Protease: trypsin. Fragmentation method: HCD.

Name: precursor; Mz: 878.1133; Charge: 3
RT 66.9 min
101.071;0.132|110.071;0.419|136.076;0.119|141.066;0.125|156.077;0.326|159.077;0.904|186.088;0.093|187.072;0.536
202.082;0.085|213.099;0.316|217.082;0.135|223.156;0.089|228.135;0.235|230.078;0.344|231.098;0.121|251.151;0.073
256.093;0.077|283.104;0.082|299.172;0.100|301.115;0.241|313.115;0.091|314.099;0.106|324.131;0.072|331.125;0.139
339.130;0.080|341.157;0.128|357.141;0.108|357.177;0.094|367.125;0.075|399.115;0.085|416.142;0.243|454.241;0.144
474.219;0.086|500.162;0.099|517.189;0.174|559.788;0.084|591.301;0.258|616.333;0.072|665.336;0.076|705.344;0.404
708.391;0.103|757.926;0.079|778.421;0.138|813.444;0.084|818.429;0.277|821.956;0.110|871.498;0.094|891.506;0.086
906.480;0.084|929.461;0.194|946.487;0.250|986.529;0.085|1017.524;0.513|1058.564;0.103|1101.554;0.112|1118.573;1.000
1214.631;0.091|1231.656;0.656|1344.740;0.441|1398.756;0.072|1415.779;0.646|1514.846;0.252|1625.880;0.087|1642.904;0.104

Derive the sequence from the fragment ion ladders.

From precursor m/z 878.1133 and charge 3+, the neutral mass comes to 2631.318 Da.

From the C-terminus, the y series, with water plus one proton (19.018) as its origin:
y1 156.077: +137.059 = H
y2 213.099: +57.022 = G
y3 341.157: +128.058 = Q
y4 454.241: +113.084 = L/I
y5 591.301: +137.060 = H
y6 705.344: +114.043 = N
y7 818.429: +113.085 = L/I
y8 946.487: +128.058 = Q
y9 1017.524: +71.037 = A
y10 1118.573: +101.049 = T
y11 1231.656: +113.083 = L/I
y12 1344.740: +113.084 = L/I
y13 1415.779: +71.039 = A
y14 1514.846: +99.067 = V
y15 1642.904: +128.058 = Q
From: last y ion; to: whole peptide (MH+); difference: 989.42 = a gap of unknown composition

Stepping through the b ions from the N-terminus, beginning from a proton (1.007):
b(n) 187.072: +186.065 = possibly W, or A + D, or E + G (order not shown)
b(n) 301.115: +114.043 = N
b(n) 416.142: +115.027 = D
b(n) 517.189: +101.047 = T

Given the precursor mass, the b ion at 517.189 and the y ion at 1642.904 break bonds that are 473.24 apart: a gap of unknown composition

These steps get as far as <186.065>NDT<473.24>QVALLTAQLNHLQGH, leaving the gaps open. Each L may be isoleucine.

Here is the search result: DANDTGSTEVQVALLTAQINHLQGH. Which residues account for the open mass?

- DA: calculated 186.064, observed 186.065
- GSTEV: calculated 473.212, observed 473.24
Whole peptide: calculated 2631.289 Da, measured 2631.318.

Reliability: highly likely, 90%
Ions assigned: 1118.57 y10, 159.08 a2, 1231.66 y11, 1415.78 y13, 187.07 b2, 1017.52 y9, 1344.74 y12, 110.07 Imm-H, 705.34 y6, 230.08 internal ND, 156.08 y1, 213.10 y2, 818.43 y7, 591.30 y5, 1514.85 y14, 946.49 y8, 416.14 b4, 301.12 b3, 228.14 internal VQ, 929.46 y8-NH3, 517.19 b5, 454.24 y4, 331.13 internal NDT, 217.08 internal DT, 101.07 Imm-Q, 341.16 y3, 231.10 internal TE, 1101.55 y10-NH3, 821.96 y15(2+), 1642.90 y15, 708.39 y13(2+), 1058.56 y20(2+), 299.17 internal QVA, 500.16 b5-NH3, 357.18 internal EVQ, 871.50 y16(2+), 186.09 internal AN, 313.12 internal NDT-H2O, 1214.63 y11-NH3, 223.16 internal HL-CO, 1625.88 y15-NH3, 202.08 internal ND-CO, 399.12 b4-NH3, 986.53 y18(2+), 559.79 y10(2+), 813.44 y15-NH3(2+), 283.10 b3-H2O, 757.93 y14(2+), 251.15 internal HL, 324.13 y3-NH3, 616.33 y11(2+), 1398.76 y13-NH3